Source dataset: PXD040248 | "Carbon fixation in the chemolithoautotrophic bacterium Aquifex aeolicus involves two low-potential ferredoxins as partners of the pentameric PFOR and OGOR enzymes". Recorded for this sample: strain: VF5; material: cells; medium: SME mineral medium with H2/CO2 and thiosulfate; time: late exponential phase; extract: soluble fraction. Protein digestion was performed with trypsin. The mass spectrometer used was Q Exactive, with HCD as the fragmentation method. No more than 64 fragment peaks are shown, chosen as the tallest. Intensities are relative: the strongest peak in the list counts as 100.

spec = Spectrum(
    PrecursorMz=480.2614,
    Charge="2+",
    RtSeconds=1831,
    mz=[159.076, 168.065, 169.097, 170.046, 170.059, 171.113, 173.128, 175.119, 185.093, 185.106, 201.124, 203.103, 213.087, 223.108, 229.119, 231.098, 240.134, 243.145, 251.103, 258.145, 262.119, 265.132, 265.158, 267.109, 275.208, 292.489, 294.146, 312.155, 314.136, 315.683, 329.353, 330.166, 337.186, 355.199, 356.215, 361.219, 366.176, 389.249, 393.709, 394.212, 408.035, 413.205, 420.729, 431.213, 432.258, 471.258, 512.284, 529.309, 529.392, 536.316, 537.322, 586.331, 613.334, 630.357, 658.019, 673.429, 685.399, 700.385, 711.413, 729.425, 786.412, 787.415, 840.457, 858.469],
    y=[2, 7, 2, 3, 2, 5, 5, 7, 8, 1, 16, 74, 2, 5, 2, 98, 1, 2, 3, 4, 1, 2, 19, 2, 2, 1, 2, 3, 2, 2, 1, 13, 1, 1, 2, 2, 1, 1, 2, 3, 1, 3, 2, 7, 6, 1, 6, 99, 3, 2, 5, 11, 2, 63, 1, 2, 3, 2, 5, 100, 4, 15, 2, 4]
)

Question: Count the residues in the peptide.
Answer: It contains 9 residues.

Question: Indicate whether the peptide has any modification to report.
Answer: No, none.

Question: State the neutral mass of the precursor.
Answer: From (m/z − 1.00728) × 2 we get 958.508 Da.

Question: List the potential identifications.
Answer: TEVTPASVR
Est. probability: 0.99
Lower-ranked matches: -

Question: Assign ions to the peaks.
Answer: 175.12 (y1); 361.22 (y3); 432.26 (y4); 529.31 (y5); 265.16 (y5++); 630.36 (y6); 315.68 (y6++); 729.43 (y7); 858.47 (y8); 231.10 (b2); 330.17 (b3); 431.21 (b4); 512.28 (y5-NH3); 613.33 (y6-NH3); 711.41 (y7-H2O); 356.22 (y7-H2O++); 840.46 (y8-H2O); 420.73 (y8-H2O++); 213.09 (b2-H2O); 312.16 (b3-H2O); 413.21 (b4-H2O); 203.10 (a2); 471.26 (precursor-H2O++); 159.08 (int(AS)); 169.10 (int(PA)); 173.13 (int(VT-CO)); 201.12 (int(VT)); 229.12 (int(EV)); 240.13 (int(ASV-H2O)); 258.15 (int(ASV)); 355.20 (int(PASV))

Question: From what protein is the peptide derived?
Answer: Histidinol-phosphate aminotransferase (hisC, O67857), residues 14 to 22.

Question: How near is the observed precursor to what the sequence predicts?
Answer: Error in ppm: -0.1 (calculated m/z 480.2615).